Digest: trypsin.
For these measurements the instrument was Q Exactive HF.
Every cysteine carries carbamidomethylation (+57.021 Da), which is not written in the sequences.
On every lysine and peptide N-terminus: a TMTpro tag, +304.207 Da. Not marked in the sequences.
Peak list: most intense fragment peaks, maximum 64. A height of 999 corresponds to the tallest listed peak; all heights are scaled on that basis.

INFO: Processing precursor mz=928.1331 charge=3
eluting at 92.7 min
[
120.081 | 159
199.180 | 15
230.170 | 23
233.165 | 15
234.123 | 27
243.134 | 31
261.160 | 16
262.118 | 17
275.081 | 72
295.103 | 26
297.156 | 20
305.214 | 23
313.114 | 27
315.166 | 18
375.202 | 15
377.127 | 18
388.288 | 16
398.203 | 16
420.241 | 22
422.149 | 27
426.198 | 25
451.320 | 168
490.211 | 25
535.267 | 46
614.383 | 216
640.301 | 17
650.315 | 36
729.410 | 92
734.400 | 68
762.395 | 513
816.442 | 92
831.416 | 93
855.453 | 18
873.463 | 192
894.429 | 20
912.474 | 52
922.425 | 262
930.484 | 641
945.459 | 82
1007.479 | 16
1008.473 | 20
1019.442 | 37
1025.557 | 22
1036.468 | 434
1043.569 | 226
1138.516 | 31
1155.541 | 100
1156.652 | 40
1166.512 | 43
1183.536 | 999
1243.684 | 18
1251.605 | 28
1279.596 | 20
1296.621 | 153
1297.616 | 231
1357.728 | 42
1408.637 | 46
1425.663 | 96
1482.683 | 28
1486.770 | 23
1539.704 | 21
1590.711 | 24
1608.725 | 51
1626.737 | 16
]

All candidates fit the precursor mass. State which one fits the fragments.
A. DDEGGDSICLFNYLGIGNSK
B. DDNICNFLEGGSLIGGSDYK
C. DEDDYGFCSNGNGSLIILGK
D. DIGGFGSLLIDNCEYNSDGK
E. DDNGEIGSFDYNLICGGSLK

DDNICNFLEGGSLIGGSDYK (B). A count of matched b and y ions gives 3 for A, 22 for B, 2 for C, 2 for D and 3 for E.

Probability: 0.99
Annotation:
120.081	Imm-F
233.165	internal-FL-CO
234.123	internal-NF-CO
243.134	internal-LE
261.160	internal-FL
262.118	internal-NF
275.081	internal-CN
305.214	tag ion
315.166	internal-GGSL
375.202	internal-NFL
420.241	b1
422.149	internal-CNF
451.320	y1
535.267	b2
614.383	y2
729.410	y3
734.400	a4
762.395	b4
816.442	y4
855.453	y5-H2O
873.463	y5
894.429	a5
912.474	y6-H2O
922.425	b5
930.484	y6
1008.473	a6
1019.442	b6-NH3
1025.557	y7-H2O
1036.468	b6
1043.569	y7
1155.541	a7
1156.652	y8
1166.512	b7-NH3
1183.536	b7
1243.684	y9
1279.596	b8-NH3
1296.621	b8
1297.616	b8 isotope
1357.728	y11
1408.637	b9-NH3
1425.663	b9
1482.683	b10
1486.770	y12
1539.704	b11
1608.725	b12-H2O
1626.737	b12